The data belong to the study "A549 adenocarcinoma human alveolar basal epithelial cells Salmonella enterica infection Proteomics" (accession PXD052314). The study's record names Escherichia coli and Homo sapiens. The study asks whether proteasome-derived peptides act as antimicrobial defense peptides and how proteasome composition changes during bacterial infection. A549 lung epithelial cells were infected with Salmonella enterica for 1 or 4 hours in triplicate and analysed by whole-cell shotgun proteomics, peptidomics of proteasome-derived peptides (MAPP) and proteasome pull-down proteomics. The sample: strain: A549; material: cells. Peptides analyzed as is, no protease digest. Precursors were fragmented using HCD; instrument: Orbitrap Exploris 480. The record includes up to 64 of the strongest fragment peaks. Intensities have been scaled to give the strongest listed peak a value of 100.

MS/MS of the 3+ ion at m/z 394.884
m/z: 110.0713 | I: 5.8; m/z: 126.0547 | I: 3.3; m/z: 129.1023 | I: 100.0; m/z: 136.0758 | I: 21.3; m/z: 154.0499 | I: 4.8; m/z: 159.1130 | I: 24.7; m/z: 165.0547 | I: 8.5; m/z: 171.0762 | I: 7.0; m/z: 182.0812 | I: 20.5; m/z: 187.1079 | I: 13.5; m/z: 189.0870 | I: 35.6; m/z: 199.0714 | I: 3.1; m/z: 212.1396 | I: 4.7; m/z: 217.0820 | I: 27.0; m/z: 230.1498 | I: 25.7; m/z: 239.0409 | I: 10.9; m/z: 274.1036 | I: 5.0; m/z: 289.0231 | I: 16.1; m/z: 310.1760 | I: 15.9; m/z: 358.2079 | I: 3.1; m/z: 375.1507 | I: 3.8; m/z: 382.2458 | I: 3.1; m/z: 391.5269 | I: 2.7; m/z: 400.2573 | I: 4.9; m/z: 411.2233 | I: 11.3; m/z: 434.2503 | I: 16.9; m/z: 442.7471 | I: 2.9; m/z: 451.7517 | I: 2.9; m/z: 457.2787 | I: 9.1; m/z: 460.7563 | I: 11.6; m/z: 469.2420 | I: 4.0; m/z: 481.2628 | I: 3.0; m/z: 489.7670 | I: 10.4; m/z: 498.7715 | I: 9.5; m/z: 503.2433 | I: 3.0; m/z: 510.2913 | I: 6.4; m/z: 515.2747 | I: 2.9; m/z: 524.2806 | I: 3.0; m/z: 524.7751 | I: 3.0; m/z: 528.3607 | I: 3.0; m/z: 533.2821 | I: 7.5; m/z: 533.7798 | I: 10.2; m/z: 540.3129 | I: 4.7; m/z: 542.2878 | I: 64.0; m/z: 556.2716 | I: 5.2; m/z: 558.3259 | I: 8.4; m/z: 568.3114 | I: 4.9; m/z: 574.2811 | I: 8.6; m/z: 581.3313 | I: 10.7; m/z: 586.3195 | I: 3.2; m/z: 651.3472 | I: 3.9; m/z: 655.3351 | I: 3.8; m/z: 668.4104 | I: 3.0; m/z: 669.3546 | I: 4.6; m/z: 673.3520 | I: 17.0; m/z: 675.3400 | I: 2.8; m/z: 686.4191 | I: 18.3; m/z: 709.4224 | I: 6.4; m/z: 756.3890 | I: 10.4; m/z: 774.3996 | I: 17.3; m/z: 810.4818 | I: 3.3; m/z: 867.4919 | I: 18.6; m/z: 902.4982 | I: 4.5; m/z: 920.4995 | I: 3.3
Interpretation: VSEGTKAVTKY - secure, 99%
Elemental formula: C52H87N13O18 | Calculated monoisotopic mass: 1181.6292 Da | Intensity explained: 56%
Fragment ions: 182.0812 -> y1; 310.1760 -> y2; 411.2233 -> y3; 510.2913 -> y4; 581.3313 -> y5; 709.4224 -> y6; 867.4919 -> y8; 434.2503 -> y8 2+; 498.7715 -> y9 2+; 542.2878 -> y10 2+; 187.1079 -> b2; 673.3520 -> b7; 489.7670 -> y9-H2O 2+; 533.2821 -> y10-H2O 2+; 533.7798 -> y10-NH3 2+; 655.3351 -> b7-H2O; 159.1130 -> a2; 189.0870 -> internal SE-CO; 199.0714 -> internal SE-H2O; 212.1396 -> internal TK-H2O; 217.0820 -> internal SE; 230.1498 -> internal TK; 274.1036 -> internal SEG; 358.2079 -> internal GTKA; 375.1507 -> internal SEGT; 400.2573 -> internal TKAV; 136.0758 -> Imm-Y